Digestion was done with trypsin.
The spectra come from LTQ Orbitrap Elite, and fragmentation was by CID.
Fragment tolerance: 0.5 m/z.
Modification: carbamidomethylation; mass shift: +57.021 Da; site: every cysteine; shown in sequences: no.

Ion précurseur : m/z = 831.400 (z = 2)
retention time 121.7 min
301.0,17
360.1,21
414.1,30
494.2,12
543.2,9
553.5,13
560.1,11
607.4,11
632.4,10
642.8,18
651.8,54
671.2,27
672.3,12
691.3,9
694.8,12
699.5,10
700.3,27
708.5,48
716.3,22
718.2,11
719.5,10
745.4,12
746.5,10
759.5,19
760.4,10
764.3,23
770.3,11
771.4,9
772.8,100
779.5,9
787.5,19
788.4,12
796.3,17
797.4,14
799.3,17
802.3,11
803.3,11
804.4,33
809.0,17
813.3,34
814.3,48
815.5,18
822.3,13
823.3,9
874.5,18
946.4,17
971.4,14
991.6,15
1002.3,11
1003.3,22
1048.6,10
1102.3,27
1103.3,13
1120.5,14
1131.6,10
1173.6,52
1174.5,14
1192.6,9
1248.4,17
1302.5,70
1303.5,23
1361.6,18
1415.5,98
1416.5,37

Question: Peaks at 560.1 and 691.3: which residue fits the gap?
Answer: Here the gap is 131.2, a match for methionine (M) with its residue mass of 131.0.

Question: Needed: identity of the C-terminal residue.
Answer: Valine, written V.

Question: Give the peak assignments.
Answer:
301.0  b2
360.1  y3
414.1  b3
560.1  y5
651.8  b11^2+
671.2  b5
672.3  b5 M+1
691.3  y6
708.5  b12^2+
772.8  b13^2+
799.3  b6
822.3  precursor-18^2+
971.4  b8
1120.5  y10
1173.6  b10
1174.5  b10 M+1
1248.4  y11
1302.5  b11
1303.5  b11 M+1
1361.6  y12
1415.5  b12
1416.5  b12 M+1

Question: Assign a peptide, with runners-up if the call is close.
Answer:
#1 NWLQEKGDMAEIEV - secure, 99%